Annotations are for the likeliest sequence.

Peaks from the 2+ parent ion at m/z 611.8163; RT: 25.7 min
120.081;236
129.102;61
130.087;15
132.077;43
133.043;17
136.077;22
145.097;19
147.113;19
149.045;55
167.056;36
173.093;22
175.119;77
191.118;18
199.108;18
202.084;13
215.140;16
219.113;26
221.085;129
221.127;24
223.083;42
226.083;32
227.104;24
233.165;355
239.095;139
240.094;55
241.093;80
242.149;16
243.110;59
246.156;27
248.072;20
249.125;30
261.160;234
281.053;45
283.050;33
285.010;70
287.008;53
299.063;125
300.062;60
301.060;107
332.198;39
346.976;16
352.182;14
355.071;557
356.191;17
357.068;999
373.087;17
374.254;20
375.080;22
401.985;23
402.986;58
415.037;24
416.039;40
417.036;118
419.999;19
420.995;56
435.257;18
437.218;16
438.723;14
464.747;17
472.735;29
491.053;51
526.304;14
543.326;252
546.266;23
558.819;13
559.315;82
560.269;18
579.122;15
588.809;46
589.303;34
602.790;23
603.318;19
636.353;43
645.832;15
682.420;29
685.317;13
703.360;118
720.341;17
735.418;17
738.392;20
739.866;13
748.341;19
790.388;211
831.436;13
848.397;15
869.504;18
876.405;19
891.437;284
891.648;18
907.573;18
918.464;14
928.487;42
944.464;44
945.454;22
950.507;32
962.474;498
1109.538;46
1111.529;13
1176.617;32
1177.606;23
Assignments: y1 (175.119), y2 (246.156), y5 (543.326), y6 (703.360), y6^2 (352.182), y7 (790.388), y8 (891.437), y9 (962.474), y10 (1109.538), b2 (261.160), b3 (332.198), y5-NH3 (526.304), y8-H2O^2 (437.218), y9-H2O (944.464), y9-NH3 (945.454), y9-H2O^2 (472.735), y10-H2O^2 (546.266), a2 (233.165), immonium F (120.081), immonium C(cam) (133.043)
Proposed sequence: LFATSC[+57.0215]PTVAR
Est. probability: 99%
Calculated monoisotopic mass: 1221.6176 Da; Precursor error: +0.4 ppm; Order not shown by the fragments: P7-V9

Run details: The peptides result from digestion with trypsin. Measured on LTQ Orbitrap Elite (HCD).